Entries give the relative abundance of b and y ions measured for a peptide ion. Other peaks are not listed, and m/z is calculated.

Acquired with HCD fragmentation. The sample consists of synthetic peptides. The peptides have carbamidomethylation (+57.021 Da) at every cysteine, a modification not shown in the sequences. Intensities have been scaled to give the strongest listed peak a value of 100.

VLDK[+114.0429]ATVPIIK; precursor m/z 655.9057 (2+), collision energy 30
147.113 : 20 [y1]
213.160 : 18 [b2]
260.197 : 23 [y2]
328.187 : 8 [b3]
373.281 : 3 [y3]
469.769 : 3 [b8^2+]
470.334 : 100 [y4]
492.316 : 22 [y8^2+]
549.830 : 40 [y9^2+]
569.402 : 14 [y5]
570.325 : 10 [b4]
606.372 : 27 [y10^2+]
641.362 : 12 [b5]
670.450 : 42 [y6]
741.487 : 70 [y7]
841.478 : 17 [b7]
938.531 : 2 [b8]
983.625 : 14 [y8]
1051.615 : 6 [b9]
1098.652 : 36 [y9]
1164.699 : 3 [b10]
1211.736 : 3 [y10]

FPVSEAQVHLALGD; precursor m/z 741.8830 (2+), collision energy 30
191.066 : 9 [y2]
245.128 : 89 [b2]
304.150 : 16 [y3]
344.197 : 26 [b3]
375.187 : 11 [y4]
431.229 : 14 [b4]
488.271 : 7 [y5]
498.251 : 77 [b9^2+]
554.793 : 54 [b10^2+]
560.271 : 5 [b5]
590.311 : 100 [b11^2+]
625.330 : 32 [y6]
631.309 : 6 [b6]
646.854 : 24 [b12^2+]
668.349 : 36 [y13^2+]
675.364 : 5 [b13^2+]
724.399 : 11 [y7]
759.367 : 6 [b7]
852.457 : 5 [y8]
858.436 : 15 [b8]
923.495 : 16 [y9]
995.495 : 14 [b9]
1052.537 : 9 [y10]
1139.569 : 51 [y11]
1179.616 : 7 [b11]
1238.638 : 23 [y12]
1335.690 : 6 [y13]

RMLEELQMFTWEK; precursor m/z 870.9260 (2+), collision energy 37
147.113 : 43 [y1]
276.155 : 28 [y2]
386.705 : 16 [b6^2+]
401.233 : 7 [b3]
462.235 : 31 [y3]
530.276 : 16 [b4]
563.282 : 22 [y4]
659.318 : 47 [b5]
772.402 : 31 [b6]
900.461 : 100 [b7]
1031.501 : 66 [b8]
1178.570 : 20 [b9]
1279.617 : 29 [b10]

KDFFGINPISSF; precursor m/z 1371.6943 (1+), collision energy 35
166.086 : 4 [y1]
244.129 : 28 [b2]
253.118 : 4 [y2]
340.150 : 10 [y3]
391.198 : 28 [b3]
453.234 : 3 [y4]
538.266 : 21 [b4]
550.287 : 59 [y5]
595.287 : 28 [b5]
664.330 : 18 [y6]
708.372 : 100 [b6]
822.414 : 74 [b7]
834.436 : 1 [y8]
919.467 : 17 [b8]
981.504 : 2 [y9]
1032.551 : 22 [b9]
1119.583 : 8 [b10]
1206.615 : 4 [b11]

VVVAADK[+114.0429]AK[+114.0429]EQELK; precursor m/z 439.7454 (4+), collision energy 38
147.113 : 76 [y1]
199.144 : 100 [b2]
260.197 : 67 [y2]
298.213 : 14 [b3]
369.250 : 6 [b4]
389.239 : 20 [y3]
444.743 : 3 [y6^2+]
480.261 : 3 [y7^2+]
517.298 : 32 [y4]
601.330 : 14 [y8^2+]
646.341 : 63 [y5]
658.844 : 6 [y9^2+]
694.362 : 8 [y10^2+]
888.479 : 42 [y6]
959.516 : 67 [y7]
1201.654 : 4 [y8]